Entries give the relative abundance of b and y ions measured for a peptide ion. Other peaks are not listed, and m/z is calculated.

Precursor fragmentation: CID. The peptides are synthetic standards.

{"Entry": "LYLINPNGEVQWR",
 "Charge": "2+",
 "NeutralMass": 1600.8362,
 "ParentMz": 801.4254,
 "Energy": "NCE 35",
 "mz_values": [277.155, 361.198, 390.239, 489.257, 493.246, 503.323, 550.268, 588.325, 606.810, 617.366, 663.352, 714.419, 717.368, 744.883, 774.389, 828.461, 888.432, 985.485, 1014.525, 1099.528, 1113.594, 1212.612, 1241.652, 1325.696, 1427.732],
 "intensity_values": [13, 7, 23, 10, 4, 10, 7, 8, 3, 17, 19, 2, 2, 3, 6, 2, 4, 100, 3, 68, 4, 15, 4, 3, 2],
 "ann": ["b2", "y2", "b3", "y3", "y8^2+", "b4", "y9^2+", "y4", "y10^2+", "b5", "y11^2+", "b6", "y5", "y12^2+", "y6", "b7", "y7", "y8", "b9", "y9", "b10", "y10", "b11", "y11", "b12"]}

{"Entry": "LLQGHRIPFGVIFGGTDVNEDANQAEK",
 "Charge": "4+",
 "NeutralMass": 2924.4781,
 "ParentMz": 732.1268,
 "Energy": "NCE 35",
 "mz_values": [276.155, 347.193, 373.886, 409.753, 452.704, 458.280, 475.251, 509.725, 512.633, 531.814, 559.260, 560.325, 565.323, 589.294, 603.665, 609.859, 616.773, 636.688, 660.331, 666.401, 667.297, 674.702, 695.808, 705.415, 717.716, 724.318, 739.935, 756.059, 768.446, 775.358, 779.738, 793.064, 796.957, 797.853, 817.752, 818.500, 838.751, 847.480, 854.395, 857.758, 860.438, 884.117, 900.444, 903.929, 904.401, 904.994, 915.552, 927.131, 932.440, 938.139, 954.528, 1005.974, 1011.550, 1018.444, 1054.500, 1076.071, 1133.584, 1226.124],
 "intensity_values": [3, 5, 1, 2, 3, 3, 5, 14, 2, 2, 8, 2, 2, 19, 22, 6, 2, 21, 18, 11, 15, 6, 3, 3, 59, 24, 14, 11, 12, 37, 17, 2, 13, 4, 7, 7, 4, 7, 5, 2, 11, 25, 3, 3, 14, 100, 6, 65, 2, 2, 56, 2, 15, 26, 1, 2, 3, 1],
 "ann": ["y2", "y3", "b10^3+", "b7^2+", "y8^2+", "b8^2+", "y4", "y9^2+", "b14^3+", "b9^2+", "y10^2+", "b10^2+", "b16^3+", "y5", "b17^3+", "b11^2+", "y11^2+", "b18^3+", "y6", "b12^2+", "y12^2+", "b19^3+", "y13^2+", "b6", "b20^3+", "y14^2+", "b13^2+", "b21^3+", "b14^2+", "y7", "b22^3+", "y22^3+", "b15^2+", "y15^2+", "b23^3+", "b7", "y23^3+", "b16^2+", "y16^2+", "y24^3+", "b24^3+", "b25^3+", "y25^3+", "y17^2+", "y8", "b17^2+", "b8", "b26^3+", "y18^2+", "y26^3+", "b18^2+", "y19^2+", "b19^2+", "y9", "y20^2+", "b20^2+", "b21^2+", "b23^2+"]}

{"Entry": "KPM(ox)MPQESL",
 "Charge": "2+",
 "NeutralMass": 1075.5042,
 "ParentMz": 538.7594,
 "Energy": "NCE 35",
 "mz_values": [219.134, 226.155, 348.177, 365.175, 373.190, 429.696, 473.212, 476.235, 504.231, 573.288, 601.284, 704.328, 729.342, 851.364, 858.385, 945.417],
 "intensity_values": [32, 6, 7, 2, 5, 22, 100, 2, 39, 31, 4, 5, 36, 4, 77, 20],
 "ann": ["y2", "b2", "y3", "b6^2+", "b3", "b7^2+", "b8^2+", "y4", "b4", "y5", "b5", "y6", "b6", "y7", "b7", "b8"]}

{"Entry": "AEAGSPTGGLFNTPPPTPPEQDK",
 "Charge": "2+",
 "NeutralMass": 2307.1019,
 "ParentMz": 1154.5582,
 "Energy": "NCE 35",
 "mz_values": [616.294, 713.346, 841.405, 911.447, 946.973, 988.473, 990.489, 1008.500, 1019.000, 1054.518, 1102.516, 1105.552, 1203.564, 1206.600, 1300.617, 1320.643, 1397.670, 1467.711, 1580.796, 1595.770, 1637.817, 1694.838, 1795.886, 1892.939, 1918.918],
 "intensity_values": [2, 41, 4, 4, 22, 5, 4, 16, 6, 8, 8, 100, 33, 14, 4, 9, 1, 13, 3, 25, 5, 7, 1, 3, 1],
 "ann": ["y5", "y6", "b10", "y8", "y18^2+", "b11", "y19^2+", "y9", "y20^2+", "y21^2+", "b12", "y10", "b13", "y11", "b14", "y12", "b15", "y13", "y14", "b17", "y15", "y16", "y17", "y18", "b20"]}